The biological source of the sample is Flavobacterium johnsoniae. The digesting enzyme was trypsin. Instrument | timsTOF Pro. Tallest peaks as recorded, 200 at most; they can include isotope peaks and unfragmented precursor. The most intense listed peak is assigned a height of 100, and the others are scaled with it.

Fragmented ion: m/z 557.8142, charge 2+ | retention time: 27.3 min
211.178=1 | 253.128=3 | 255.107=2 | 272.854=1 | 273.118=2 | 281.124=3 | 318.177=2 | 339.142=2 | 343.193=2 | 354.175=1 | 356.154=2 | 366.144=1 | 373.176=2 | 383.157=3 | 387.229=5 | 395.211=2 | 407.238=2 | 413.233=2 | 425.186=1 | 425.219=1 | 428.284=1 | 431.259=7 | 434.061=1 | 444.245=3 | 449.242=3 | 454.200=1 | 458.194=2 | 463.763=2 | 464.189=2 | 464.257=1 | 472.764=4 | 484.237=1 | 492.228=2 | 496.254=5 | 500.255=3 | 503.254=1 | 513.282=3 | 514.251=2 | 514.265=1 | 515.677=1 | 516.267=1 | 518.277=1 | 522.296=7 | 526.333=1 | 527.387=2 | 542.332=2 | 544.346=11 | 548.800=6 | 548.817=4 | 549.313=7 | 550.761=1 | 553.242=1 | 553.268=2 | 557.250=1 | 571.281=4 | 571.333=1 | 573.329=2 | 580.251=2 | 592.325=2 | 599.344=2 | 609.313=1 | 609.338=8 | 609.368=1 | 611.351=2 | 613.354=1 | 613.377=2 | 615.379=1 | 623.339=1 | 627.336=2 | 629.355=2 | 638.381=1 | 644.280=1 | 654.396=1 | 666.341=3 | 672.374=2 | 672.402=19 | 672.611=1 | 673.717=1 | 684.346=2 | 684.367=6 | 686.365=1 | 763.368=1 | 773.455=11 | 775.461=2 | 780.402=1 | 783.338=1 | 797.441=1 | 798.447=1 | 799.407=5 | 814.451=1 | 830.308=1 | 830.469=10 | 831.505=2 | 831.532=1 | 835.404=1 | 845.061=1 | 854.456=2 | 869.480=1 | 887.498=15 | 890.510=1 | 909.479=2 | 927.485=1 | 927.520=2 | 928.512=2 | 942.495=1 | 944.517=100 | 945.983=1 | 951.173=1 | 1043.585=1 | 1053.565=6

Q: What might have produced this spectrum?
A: {"DVLDQLLGNK": "90%"}

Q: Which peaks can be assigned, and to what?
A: 318.177 y3; 431.259 y4; 544.346 y5; 548.800 precursor-H2O(2+); 553.268 b5-H2O; 571.281 b5; 666.341 b6-H2O; 672.402 y6; 684.346 b6; 780.402 b7-NH3; 797.441 b7; 798.447 b7+i; 854.456 b8